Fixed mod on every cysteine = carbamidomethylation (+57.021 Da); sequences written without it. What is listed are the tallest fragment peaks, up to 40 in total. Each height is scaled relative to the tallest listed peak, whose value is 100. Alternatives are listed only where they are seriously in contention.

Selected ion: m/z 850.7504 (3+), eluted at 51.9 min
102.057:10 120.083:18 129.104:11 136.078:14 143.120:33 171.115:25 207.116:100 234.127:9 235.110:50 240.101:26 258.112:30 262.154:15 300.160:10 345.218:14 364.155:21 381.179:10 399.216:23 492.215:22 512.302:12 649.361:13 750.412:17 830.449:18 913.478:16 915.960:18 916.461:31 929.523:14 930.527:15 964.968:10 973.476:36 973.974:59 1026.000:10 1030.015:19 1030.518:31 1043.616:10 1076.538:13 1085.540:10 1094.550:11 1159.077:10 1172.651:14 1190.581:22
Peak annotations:
y2: 262.15
y3: 399.22
y4: 512.30
y5: 649.36
y6: 750.41
y7: 913.48
y8: 1076.54
y9: 1190.58
y15²⁺: 915.96
y16²⁺: 973.48
y17²⁺: 1030.02
b2: 235.11
b3: 364.16
b4: 492.22
y16-NH3²⁺: 964.97
y18-NH3²⁺: 1085.54
a2: 207.12
EQ-H2O internal: 240.10
EQ internal: 258.11
immonium E: 102.06
immonium F: 120.08
immonium Y: 136.08
y15²⁺+i: 916.46
y16²⁺+i: 973.97
y17²⁺+i: 1030.52
Top candidate: SFEQIDGNQDLLNYYTHLHSR
Match confidence: firm
Modified residues: none
Theoretical neutral mass: 2549.1935 Da
Mass error: +14.0 ppm
Bonds covered: 13 of 20
Protein's organism: Carnobacterium maltaromaticum
Observed mass: 2549.229 Da

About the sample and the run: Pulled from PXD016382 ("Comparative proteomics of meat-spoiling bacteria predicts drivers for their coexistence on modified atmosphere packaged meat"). Recorded for this sample: material: bacterial cells; medium: meat simulation medium; time: exponential growth phase. The digest was prepared with trypsin. For these measurements the instrument was Q Exactive HF-X and fragmentation was done by HCD.